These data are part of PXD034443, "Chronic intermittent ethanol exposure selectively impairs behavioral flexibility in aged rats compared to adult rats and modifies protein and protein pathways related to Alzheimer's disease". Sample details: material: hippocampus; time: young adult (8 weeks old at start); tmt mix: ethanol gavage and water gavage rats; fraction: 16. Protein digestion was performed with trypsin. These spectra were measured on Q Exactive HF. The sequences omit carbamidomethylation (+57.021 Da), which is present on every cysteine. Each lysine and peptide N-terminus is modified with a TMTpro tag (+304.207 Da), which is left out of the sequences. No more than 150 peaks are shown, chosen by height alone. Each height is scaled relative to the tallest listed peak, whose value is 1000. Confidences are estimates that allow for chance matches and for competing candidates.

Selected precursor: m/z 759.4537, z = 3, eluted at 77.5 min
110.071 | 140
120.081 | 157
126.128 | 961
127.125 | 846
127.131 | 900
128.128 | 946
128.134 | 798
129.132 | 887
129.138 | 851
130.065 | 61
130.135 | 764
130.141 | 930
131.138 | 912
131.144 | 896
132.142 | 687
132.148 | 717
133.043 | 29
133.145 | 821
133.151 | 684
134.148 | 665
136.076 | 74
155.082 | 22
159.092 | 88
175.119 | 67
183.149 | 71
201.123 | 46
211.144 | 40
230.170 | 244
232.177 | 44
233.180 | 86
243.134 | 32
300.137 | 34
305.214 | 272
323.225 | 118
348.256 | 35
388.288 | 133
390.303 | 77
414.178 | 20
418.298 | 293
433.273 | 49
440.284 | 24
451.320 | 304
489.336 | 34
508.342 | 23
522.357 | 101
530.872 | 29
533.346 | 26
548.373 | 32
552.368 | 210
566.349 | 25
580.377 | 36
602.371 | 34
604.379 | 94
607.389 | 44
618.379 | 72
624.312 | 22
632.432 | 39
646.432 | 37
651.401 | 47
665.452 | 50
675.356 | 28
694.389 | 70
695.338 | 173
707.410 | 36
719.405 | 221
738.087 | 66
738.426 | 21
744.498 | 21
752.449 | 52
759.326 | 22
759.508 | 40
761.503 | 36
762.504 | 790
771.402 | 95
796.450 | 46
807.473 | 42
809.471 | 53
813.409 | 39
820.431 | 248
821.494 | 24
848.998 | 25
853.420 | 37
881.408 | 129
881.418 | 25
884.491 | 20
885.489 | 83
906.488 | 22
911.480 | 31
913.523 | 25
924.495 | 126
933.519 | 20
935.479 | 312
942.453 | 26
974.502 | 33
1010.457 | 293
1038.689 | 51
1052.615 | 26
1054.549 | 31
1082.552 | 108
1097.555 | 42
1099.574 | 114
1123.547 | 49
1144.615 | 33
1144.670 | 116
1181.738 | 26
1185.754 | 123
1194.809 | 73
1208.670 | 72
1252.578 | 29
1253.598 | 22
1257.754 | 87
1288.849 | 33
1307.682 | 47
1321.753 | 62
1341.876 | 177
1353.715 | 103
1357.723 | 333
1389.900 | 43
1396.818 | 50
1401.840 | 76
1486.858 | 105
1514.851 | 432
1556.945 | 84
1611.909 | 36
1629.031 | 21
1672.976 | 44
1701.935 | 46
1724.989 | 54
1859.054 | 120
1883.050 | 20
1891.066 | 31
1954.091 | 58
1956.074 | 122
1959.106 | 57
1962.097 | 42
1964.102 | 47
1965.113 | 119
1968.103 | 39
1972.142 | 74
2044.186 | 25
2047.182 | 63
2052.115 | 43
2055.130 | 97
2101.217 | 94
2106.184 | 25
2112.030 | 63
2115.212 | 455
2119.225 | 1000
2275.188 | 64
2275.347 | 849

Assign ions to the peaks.
120.081 immonium F, 126.128 tag reporter, 127.125 tag reporter, 127.131 tag reporter, 128.128 tag reporter, 128.134 tag reporter, 129.132 tag reporter, 129.138 tag reporter, 130.135 tag reporter, 130.141 tag reporter, 131.138 tag reporter, 131.144 tag reporter, 132.142 tag reporter, 132.148 tag reporter, 133.145 tag reporter, 133.151 tag reporter, 134.148 tag reporter, 159.092 immonium W, 305.214 cleaved tag, 390.303 a1+, 418.298 b1+, 451.320 y1+, 552.368 y2+, 604.379 b2+, 665.452 y3+, 719.405 b3+, 744.498 y4-H2O+, 762.504 y4+, 796.450 internal-TDFK, 913.523 b10++, 935.479 b5+, 1054.549 a6+, 1082.552 b6+, 1194.809 y5+, 1341.876 y6+, 1486.858 a7+, 1514.851 b7+, 1611.909 b8+, 1672.976 y9+, 1724.989 b9+, 1859.054 y10+

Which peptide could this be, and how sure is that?
LWDTDFKPITK (0.99)

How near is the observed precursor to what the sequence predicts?
Since the calculated m/z is 759.4539, the error works out to -0.2 ppm.

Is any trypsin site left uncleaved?
Missed cleavages: none.

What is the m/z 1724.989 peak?
m/z 1724.989: b9+, the first 9 residues (LWDTDFKPI), charge 1+.